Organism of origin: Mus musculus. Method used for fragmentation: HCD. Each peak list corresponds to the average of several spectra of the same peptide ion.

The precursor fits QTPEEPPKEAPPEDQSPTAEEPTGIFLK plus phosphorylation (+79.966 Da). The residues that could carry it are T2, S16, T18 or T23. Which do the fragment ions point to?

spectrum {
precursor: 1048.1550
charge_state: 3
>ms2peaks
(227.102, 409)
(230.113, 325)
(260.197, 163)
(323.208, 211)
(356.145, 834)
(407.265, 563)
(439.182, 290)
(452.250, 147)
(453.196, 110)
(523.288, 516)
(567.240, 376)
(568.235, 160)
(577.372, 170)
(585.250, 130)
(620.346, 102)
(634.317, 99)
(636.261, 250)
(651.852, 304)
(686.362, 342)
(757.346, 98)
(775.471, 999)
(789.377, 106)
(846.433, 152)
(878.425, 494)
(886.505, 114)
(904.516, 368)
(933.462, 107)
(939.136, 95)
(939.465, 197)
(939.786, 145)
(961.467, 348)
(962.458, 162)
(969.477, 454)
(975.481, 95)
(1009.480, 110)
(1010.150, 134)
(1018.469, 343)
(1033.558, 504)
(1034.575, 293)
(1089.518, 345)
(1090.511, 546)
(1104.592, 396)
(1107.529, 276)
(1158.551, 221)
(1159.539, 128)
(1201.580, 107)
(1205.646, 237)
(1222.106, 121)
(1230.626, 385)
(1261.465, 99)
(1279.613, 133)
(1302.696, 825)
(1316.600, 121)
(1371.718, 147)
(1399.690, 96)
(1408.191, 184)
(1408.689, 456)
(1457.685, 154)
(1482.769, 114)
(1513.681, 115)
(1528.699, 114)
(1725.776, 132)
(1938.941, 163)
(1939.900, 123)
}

Assigned site S16: QTPEEPPKEAPPEDQS(+79.97)PTAEEPTGIFLK. A modification at S16 accounts for y12²⁺ at 651.852, y11 at 1205.646 and y12 at 1302.696, whereas one at T18 does not. It is S16, and not T23, that fits y7 at 775.471, y9 at 1033.558 and y12 at 1302.696. It is S16, and not T2, that fits b2 at 230.113, b10 at 1107.529 and y23²⁺ at 1279.613.

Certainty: 99%
Peak annotations: 260.197: y2, 407.265: y3, 577.372: y5, 775.471: y7, 904.516: y8, 1033.558: y9, 1104.592: y10, 1205.646: y11, 1302.696: y12, 651.852: y12²⁺, 1018.469: y18²⁺, 1279.613: y23²⁺, 230.113: b2, 585.250: b5, 1107.529: b10, 886.505: y8-H2O, 1371.718: y13-H3PO4, 686.362: y13-H3PO4²⁺, 969.477: y18-H3PO4²⁺, 1230.626: y23-H3PO4²⁺, 1408.191: y26-H3PO4²⁺, 439.182: b4-NH3, 567.240: b5-H2O, 1089.518: b10-H2O, 1090.511: b10-NH3, 1528.699: b14-NH3, 227.102: internal PE, 323.208: internal PPK, 356.145: internal PEE, 452.250: internal EPPK, 453.196: internal PEEP, 523.288: internal PPKEA, 620.346: internal PPKEAP, 568.235: b5-H2O 13C, 1034.575: y9 13C, 1408.689: y26-H3PO4²⁺ 13C